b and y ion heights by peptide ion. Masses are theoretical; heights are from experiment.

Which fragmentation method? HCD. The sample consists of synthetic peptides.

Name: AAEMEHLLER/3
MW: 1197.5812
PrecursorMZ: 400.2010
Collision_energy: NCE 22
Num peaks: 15
143.081 28 b2
175.119 7 y1
272.124 3 b3
304.162 4 y2
334.198 12 y5²⁺
391.679 2 b7²⁺
398.719 10 y6²⁺
417.246 11 y3
464.239 32 y7²⁺
528.761 100 y8²⁺
530.330 12 y4
564.279 75 y9²⁺
667.389 10 y5
796.431 7 y6
927.472 3 y7

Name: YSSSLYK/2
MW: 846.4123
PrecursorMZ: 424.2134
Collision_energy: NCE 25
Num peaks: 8
147.113 9 y1
251.103 23 b2
310.176 22 y2
423.260 5 y3
510.292 10 y4
538.251 3 b5
597.324 75 y5
684.356 100 y6

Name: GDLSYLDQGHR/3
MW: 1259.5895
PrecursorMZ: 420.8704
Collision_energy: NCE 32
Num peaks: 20
156.593 2 y2²⁺
173.056 18 b2
175.119 35 y1
185.103 1 y3²⁺
249.133 5 y4²⁺
286.140 4 b3
306.646 9 y5²⁺
312.178 8 y2
363.188 23 y6²⁺
369.199 33 y3
373.172 2 b4
444.720 14 y7²⁺
488.236 14 y8²⁺
497.258 67 y4
544.778 2 y9²⁺
602.291 1 y10²⁺
612.285 100 y5
725.369 77 y6
888.432 12 y7
975.464 9 y8

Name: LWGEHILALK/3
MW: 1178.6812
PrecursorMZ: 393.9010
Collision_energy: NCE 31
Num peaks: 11
147.113 100 y1
260.197 38 y2
331.234 25 y3
347.734 63 y6²⁺
440.766 77 y8²⁺
444.318 42 y4
533.806 41 y9²⁺
557.402 30 y5
623.294 25 b5
694.461 23 y6
880.525 30 y8

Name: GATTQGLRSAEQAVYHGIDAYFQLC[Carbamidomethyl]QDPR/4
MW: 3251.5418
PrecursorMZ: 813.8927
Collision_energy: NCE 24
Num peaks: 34
175.119 4 y1
230.114 2 b3
272.172 100 y2
331.161 2 b4
338.148 6 y5²⁺
387.199 8 y3
394.690 7 y6²⁺
458.719 5 y7²⁺
459.220 5 b5
515.257 18 y4
532.253 10 y8²⁺
636.321 5 b13²⁺
652.657 2 b19³⁺
675.288 73 y5
685.855 4 b14²⁺
779.713 1 b22³⁺
788.372 58 y6
835.916 2 b16²⁺
860.094 1 b24³⁺
864.427 4 b17²⁺
916.431 26 y7
920.969 7 b18²⁺
943.496 2 b10
978.482 15 b19²⁺
1008.486 2 y26³⁺
1014.001 43 b20²⁺
1063.499 6 y8
1072.538 4 b11
1095.532 71 b21²⁺
1169.067 22 b22²⁺
1226.562 2 y9
1233.096 19 b23²⁺
1289.638 6 b24²⁺
1370.702 3 b14

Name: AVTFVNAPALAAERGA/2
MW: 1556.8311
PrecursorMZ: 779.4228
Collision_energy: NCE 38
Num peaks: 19
147.076 1 y2
171.113 27 b2
272.160 33 b3
303.178 3 y3
419.229 10 b4
428.238 4 y9²⁺
432.220 4 y4
503.257 5 y5
518.297 3 b5
574.294 11 y6
687.378 8 y7
703.377 3 b7
758.416 6 y8
855.468 100 y9
926.505 28 y10
1040.548 64 y11
1139.617 25 y12
1286.685 7 y13
1387.733 6 y14

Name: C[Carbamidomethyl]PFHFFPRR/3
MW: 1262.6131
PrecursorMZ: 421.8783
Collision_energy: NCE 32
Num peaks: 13
175.119 79 y1
214.640 7 y3²⁺
258.091 12 b2
288.174 11 y4²⁺
361.708 40 y5²⁺
405.159 6 b3
428.273 18 y3
430.238 93 y6²⁺
503.772 100 y7²⁺
545.258 3 b8²⁺
552.299 72 y8²⁺
575.341 16 y4
722.410 14 y5

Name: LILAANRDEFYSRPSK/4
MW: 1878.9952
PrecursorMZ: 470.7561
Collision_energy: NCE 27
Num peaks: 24
147.113 3 y1
227.175 24 b2
234.145 1 y2
287.669 1 y5²⁺
331.198 1 y3
340.259 1 b3
369.201 3 y6²⁺
442.735 5 y7²⁺
466.897 1 y11³⁺
487.299 1 y4
490.576 8 y12³⁺
507.256 2 y8²⁺
514.255 26 y13³⁺
551.950 100 y14³⁺
574.331 10 y5
589.644 4 y15³⁺
642.820 1 y10²⁺
699.842 7 y11²⁺
735.360 61 y12²⁺
737.394 9 y6
770.879 70 y13²⁺
827.421 7 y14²⁺
884.462 2 y7
1013.505 1 y8